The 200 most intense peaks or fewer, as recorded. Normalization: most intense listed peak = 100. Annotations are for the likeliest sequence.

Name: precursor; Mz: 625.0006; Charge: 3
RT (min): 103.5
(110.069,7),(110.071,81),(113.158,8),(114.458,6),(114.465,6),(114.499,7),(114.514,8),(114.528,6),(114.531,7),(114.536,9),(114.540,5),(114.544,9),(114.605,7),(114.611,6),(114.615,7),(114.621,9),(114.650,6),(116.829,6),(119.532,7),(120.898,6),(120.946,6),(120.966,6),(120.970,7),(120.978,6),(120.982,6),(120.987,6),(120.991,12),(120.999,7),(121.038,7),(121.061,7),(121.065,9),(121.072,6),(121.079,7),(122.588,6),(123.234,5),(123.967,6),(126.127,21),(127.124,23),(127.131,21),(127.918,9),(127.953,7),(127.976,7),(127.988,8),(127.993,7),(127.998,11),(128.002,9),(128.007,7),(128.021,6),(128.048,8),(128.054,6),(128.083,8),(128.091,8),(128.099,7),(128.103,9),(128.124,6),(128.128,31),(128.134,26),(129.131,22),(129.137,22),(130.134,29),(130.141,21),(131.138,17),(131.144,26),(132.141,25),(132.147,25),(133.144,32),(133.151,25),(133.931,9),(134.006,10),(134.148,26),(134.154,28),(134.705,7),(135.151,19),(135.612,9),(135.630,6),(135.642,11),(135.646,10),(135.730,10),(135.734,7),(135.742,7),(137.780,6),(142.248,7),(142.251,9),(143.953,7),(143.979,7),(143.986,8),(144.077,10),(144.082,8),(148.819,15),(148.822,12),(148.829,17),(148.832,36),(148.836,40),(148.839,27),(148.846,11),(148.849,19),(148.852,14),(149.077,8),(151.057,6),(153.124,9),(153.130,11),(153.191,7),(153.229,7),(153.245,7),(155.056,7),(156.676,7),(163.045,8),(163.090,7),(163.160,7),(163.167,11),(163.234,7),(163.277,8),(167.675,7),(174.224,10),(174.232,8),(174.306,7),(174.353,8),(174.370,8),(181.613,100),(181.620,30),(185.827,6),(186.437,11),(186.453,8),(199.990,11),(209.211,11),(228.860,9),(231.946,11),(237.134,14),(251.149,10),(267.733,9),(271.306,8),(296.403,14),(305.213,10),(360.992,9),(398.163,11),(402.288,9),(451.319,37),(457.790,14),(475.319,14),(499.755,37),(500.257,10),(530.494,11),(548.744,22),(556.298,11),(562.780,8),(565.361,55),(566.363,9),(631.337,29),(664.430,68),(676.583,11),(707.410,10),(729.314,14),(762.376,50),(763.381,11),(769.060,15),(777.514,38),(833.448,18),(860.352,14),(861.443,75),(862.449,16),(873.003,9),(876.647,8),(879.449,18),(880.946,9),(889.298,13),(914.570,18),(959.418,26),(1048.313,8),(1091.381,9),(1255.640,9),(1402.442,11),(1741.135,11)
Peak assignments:
| m/z | ion |
|---|---|
| 451.32 | y1 |
| 565.36 | y2 |
| 664.43 | y3 |
| 777.51 | y4 |
| 914.57 | y5 |
| 457.79 | y5++ |
| 729.31 | b3 |
| 860.35 | b4 |
| 959.42 | b5 |
| 548.74 | b6++ |
| 631.34 | b3-H3PO4 |
| 762.38 | b4-H3PO4 |
| 861.44 | b5-H3PO4 |
| 499.76 | b6-H3PO4++ |
| 556.30 | b7-H3PO4++ |
| 110.07 | H immonium |
| 305.21 | whole tag |
| 126.13 | reporter |
| 127.12 | reporter |
| 127.13 | reporter |
| 128.12 | reporter |
| 128.13 | reporter |
| 128.13 | reporter |
| 129.13 | reporter |
| 129.14 | reporter |
| 130.13 | reporter |
| 130.14 | reporter |
| 131.14 | reporter |
| 131.14 | reporter |
| 132.14 | reporter |
| 132.15 | reporter |
| 133.14 | reporter |
| 133.15 | reporter |
| 134.15 | reporter |
| 134.15 | reporter |
| 135.15 | reporter |
| 500.26 | b6-H3PO4++ M+1 |
| 566.36 | y2 M+1 |
| 763.38 | b4-H3PO4 M+1 |
| 862.45 | b5-H3PO4 M+1 |
Proposed sequence: (+304.21)-S(+79.97)QEMVHLVNK(+304.21)
Reliability: 99%
Other possibilities: -
Mods: a TMTpro tag on the N-terminus, phosphorylation on S1 and a TMTpro tag on K10
Chemical formula: C66[13C]14H136N17[15N]4O25PS
Theoretical neutral mass: 1871.9826 Da
Precursor error: -1.4 ppm
Intensity explained: 45%
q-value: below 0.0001
From protein: CD44 antigen (CD44, P16070)
Species: Homo sapiens
Order taken from the database: S1-E3

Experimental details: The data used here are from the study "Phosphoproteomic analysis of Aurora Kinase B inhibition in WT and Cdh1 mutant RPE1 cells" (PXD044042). Species of origin: Homo sapiens. Experimental condition: strain: RPE1; material: cells; tmt mix: wild type and Cdh1 mutant, barasertib and untreated. Proteins were subjected to digestion with trypsin. MS/MS on Orbitrap Eclipse, fragmentation by HCD.